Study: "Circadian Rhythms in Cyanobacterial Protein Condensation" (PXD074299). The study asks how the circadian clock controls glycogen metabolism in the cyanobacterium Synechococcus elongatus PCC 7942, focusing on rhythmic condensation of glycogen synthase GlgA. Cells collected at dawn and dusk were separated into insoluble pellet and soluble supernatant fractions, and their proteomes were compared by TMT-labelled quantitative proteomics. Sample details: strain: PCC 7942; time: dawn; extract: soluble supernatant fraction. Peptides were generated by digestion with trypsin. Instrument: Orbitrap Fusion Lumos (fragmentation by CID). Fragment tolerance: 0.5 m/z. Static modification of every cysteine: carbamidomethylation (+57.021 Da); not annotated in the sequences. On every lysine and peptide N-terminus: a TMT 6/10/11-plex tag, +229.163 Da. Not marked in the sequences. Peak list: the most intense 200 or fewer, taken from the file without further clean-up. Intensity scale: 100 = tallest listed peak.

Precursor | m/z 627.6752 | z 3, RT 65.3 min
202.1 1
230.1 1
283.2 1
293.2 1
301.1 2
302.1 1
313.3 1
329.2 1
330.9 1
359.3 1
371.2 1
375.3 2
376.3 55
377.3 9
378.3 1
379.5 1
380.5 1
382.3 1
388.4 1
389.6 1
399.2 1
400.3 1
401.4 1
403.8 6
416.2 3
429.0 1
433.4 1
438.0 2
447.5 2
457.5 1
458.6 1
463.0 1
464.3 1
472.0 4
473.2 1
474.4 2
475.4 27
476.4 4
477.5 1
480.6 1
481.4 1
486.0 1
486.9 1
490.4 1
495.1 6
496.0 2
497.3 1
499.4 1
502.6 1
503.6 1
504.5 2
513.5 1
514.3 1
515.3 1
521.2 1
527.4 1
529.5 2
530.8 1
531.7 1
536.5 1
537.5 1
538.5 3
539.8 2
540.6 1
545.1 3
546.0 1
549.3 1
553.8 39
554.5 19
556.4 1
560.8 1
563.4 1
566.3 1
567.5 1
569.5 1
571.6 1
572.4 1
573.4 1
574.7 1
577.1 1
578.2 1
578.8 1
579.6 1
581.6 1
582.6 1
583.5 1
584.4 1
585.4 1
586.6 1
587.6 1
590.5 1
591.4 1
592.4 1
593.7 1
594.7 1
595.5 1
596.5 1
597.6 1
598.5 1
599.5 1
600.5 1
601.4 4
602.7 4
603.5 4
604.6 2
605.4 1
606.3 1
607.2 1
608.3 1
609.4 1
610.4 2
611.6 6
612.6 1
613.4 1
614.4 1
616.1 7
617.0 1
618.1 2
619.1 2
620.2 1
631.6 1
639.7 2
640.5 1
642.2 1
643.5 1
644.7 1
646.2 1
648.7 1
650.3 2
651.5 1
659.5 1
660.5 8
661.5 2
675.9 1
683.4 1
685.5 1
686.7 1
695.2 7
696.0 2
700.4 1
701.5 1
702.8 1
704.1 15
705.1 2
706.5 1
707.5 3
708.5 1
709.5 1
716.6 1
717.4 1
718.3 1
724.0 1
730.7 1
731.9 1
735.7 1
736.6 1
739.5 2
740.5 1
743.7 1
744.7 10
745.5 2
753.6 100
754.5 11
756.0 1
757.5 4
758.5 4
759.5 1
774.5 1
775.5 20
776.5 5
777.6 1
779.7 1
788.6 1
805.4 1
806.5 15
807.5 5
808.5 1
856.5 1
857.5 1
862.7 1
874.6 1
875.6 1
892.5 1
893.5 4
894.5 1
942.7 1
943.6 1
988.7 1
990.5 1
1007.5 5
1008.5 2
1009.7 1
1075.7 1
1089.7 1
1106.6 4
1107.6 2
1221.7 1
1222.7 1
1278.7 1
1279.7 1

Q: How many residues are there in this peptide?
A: It contains 14 residues.

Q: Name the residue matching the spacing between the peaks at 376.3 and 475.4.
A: With a residue mass of 99.1, valine (V) matches the gap of 99.1.

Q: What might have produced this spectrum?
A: FSGEGVSNVDGQVK
Confidence: very high

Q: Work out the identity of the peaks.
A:
376.3 → y1
475.4 → y2
603.5 → y3
660.5 → y4
775.5 → y5
538.5 → y8^2+
650.3 → b4
707.5 → b5
806.5 → b6
893.5 → b7
1007.5 → b8
504.5 → b8^2+
1106.6 → b9
553.8 → b9^2+
704.1 → b12^2+
753.6 → b13^2+
757.5 → y5-H2O
744.7 → b13-H2O^2+ or y13-NH3^2+
476.4 → y2 isotope
604.6 → y3 isotope
651.5 → b4 isotope
661.5 → y4 isotope
708.5 → b5 isotope
776.5 → y5 isotope
807.5 → b6 isotope
894.5 → b7 isotope
1008.5 → b8 isotope
1107.6 → b9 isotope

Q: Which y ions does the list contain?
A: y1, y2, y3, y4, y5 and y8.